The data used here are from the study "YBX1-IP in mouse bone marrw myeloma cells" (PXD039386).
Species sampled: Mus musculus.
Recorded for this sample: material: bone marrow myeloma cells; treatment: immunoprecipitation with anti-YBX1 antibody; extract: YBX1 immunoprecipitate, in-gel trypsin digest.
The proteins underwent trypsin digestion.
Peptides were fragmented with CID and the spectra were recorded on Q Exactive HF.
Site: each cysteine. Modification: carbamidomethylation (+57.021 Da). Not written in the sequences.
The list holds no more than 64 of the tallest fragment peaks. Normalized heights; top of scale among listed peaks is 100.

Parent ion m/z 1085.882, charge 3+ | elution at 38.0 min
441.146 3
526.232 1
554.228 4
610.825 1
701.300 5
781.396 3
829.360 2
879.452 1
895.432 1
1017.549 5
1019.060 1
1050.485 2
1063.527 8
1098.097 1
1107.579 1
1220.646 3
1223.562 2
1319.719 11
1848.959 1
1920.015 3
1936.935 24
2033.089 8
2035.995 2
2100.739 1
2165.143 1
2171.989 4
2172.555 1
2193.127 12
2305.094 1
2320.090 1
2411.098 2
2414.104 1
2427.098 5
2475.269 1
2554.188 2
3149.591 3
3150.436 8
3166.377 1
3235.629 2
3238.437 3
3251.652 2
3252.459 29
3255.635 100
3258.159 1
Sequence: LSYHQHILDIVPPTFSALCPANPTCIYK
Assignment confidence: high
Modifications: only the fixed ones
Formula: C149H227N37O41S2
Calculated monoisotopic mass: 3254.6257 Da
From protein: Nuclear cap-binding protein subunit 1 (Ncbp1, Q3UYV9)
Annotation:
781.396 → y6
895.432 → y7
1063.527 → y9
1223.562 → y10
1936.935 → y17
2035.995 → y18
879.452 → b7
1107.579 → b9
1220.646 → b10
610.825 → b10²⁺
1319.719 → b11
1848.959 → b16
1920.015 → b17
2033.089 → b18
2193.127 → b19
2475.269 → b22
2165.143 → a19
3255.635 → p